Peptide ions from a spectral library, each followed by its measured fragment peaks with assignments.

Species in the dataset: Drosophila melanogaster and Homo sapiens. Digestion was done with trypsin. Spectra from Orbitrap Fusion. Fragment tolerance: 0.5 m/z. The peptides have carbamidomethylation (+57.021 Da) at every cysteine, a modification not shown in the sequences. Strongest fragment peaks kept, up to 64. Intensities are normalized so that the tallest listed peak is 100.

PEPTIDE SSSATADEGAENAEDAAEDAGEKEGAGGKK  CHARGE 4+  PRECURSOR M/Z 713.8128
129.1|52 (y1-H2O)
143.1|46
147.0|49 (y1)
171.0|44
173.0|20
175.1|27 (b2)
186.1|19
201.1|20
226.1|39
244.1|79
315.1|23 (b4-H2O or y3-NH3)
387.1|25
456.1|19
484.0|18
505.0|20
557.2|22
568.2|43
578.3|22
614.3|20
615.2|18
620.2|28 (b7)
629.3|25 (y7-NH3)
638.3|32 (y13(2+))
642.5|26
656.4|19
666.2|23
673.7|77
681.9|19
686.9|22
692.8|22
700.2|19
704.5|32
705.2|31
708.3|29
709.4|71
730.5|20
743.3|23
748.9|18
754.3|36
758.3|24
767.0|95 (y16(2+))
767.7|24
786.8|22
811.7|20
822.3|43
827.2|21
831.4|100 (y17(2+))
832.3|35
854.5|19
856.0|40
859.2|19
866.9|56 (y18(2+))
868.0|24
885.2|19
911.4|45 (b19(2+))
915.3|30
924.0|52 (y19(2+))
924.8|25
926.3|29
960.4|29 (y10)
980.0|28
988.4|28 (b11-H2O or y20(2+))
1052.6|33 (y22(2+))
1128.4|28
How sure: very strong, 99%

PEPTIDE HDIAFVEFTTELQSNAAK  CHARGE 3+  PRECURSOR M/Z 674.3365
110.3|10
120.2|100 (Imm-F)
129.2|12
130.2|10
136.2|7
147.2|16 (y1)
159.1|7
185.2|14
200.2|7 (y2-H2O)
203.1|9
218.2|12 (y2)
229.2|8
231.2|22
242.2|6
249.2|9
253.1|20 (b2)
289.2|9 (y3)
314.2|11
342.2|13 (b6(2+))
344.2|7
361.2|6
366.2|18 (b3)
403.2|13 (y4)
406.9|13 (b7(2+))
437.2|21 (b4)
472.3|9 (y5-H2O or y9-H2O(2+))
480.4|9 (b8(2+))
490.3|38 (y5)
491.3|9 (y5 M+1)
513.6|8
521.6|7 (b9-H2O(2+))
530.8|13 (b9(2+))
556.3|10
563.4|22
572.4|19 (b10-H2O(2+))
584.2|56 (b5)
585.2|16 (b5 M+1)
600.3|7 (y6-H2O)
601.3|17 (y6-NH3)
618.3|38 (y6)
619.3|9 (y6 M+1)
627.7|7
655.3|11 (a6)
662.3|9
664.6|7
665.3|8 (b6-H2O)
683.3|55 (b6)
684.3|16 (b6 M+1)
714.3|8 (y7-NH3)
731.4|52 (y7)
732.3|16 (y7 M+1)
784.3|7
812.3|87 (b7)
813.3|30 (b7 M+1)
860.3|40 (y8)
861.3|11 (y8 M+1)
925.4|7
959.4|21 (b8)
960.3|10 (b8 M+1)
961.4|44 (y9)
962.4|15 (y9 M+1)
1042.4|8 (b9-H2O)
1062.5|19 (y10)
1063.5|7 (y10 M+1)
How sure: very strong, 99%

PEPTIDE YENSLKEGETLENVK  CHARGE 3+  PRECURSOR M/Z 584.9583
120.1|19
129.1|58 (y1-H2O)
130.1|24
136.1|100 (Imm-Y)
147.1|29 (y1)
157.1|12
173.1|10
175.1|17
183.1|13
185.1|15
199.1|9
202.1|20
215.2|14
216.1|10
226.1|10
235.1|10
243.1|10
244.1|12
265.1|41 (a2)
293.1|21 (b2)
297.2|11
360.2|10 (y3)
471.0|13
471.9|10
477.2|12 (b4-NH3)
484.1|9
485.3|20
488.3|10
489.2|15 (y4)
501.2|11
503.3|10
528.1|13
529.0|10
537.6|17
546.3|13
552.3|13
567.1|16
568.3|16
573.1|12
574.1|17 (y10(2+))
575.4|16
576.5|16
577.3|17
578.5|16
579.5|10
580.5|9
630.3|12 (y11(2+))
635.3|10
651.3|22
652.3|16
673.6|10
680.4|9
681.5|10
703.3|14 (y6)
721.9|11
730.7|30
731.4|19
764.2|11
786.4|17
795.5|15
832.3|10 (y7)
889.3|11 (y8)
925.3|12
1018.3|13 (y9)
How sure: very strong, 99%

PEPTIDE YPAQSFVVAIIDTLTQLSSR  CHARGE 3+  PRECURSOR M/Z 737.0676
120.1|8 (Imm-F)
136.0|8 (Imm-Y)
157.1|9 (y1-H2O)
158.0|8
199.2|11
217.1|13
227.1|9
262.1|25 (y2)
297.0|9
298.0|8
312.1|15
330.1|11
342.1|7
346.2|8 (y6(2+))
349.2|19 (y3)
350.3|8
412.9|9
444.4|12
462.2|38 (y4)
463.1|8 (y4 M+1)
468.3|6
482.3|37 (b9(2+))
501.5|6
531.2|7
538.8|23 (b10(2+))
544.0|7
555.1|7
559.1|9
590.3|27 (y5)
591.2|12 (y5 M+1)
595.2|17 (b11(2+))
596.2|7
613.0|8
630.2|26
691.2|100 (y6)
692.2|21 (y6 M+1)
694.0|12
701.4|7
703.5|14 (b13(2+))
729.3|11
731.5|9
793.2|31 (b7)
794.2|9 (b7 M+1)
800.4|10
804.4|30 (y7)
864.3|11 (a8)
878.3|9
892.3|39 (b8)
893.4|15 (b8 M+1)
905.4|33 (y8)
906.4|20 (y8 M+1)
913.3|14
935.3|7 (a9)
963.3|49 (b9)
964.4|21 (b9 M+1)
1002.4|13 (y9-H2O)
1020.4|54 (y9)
1021.4|17 (y9 M+1)
1022.3|7
1076.4|24 (b10)
1077.5|12 (b10 M+1)
1115.5|16 (y10-H2O)
1133.4|16 (y10)
1134.4|7 (y10 M+1)
How sure: very strong, 99%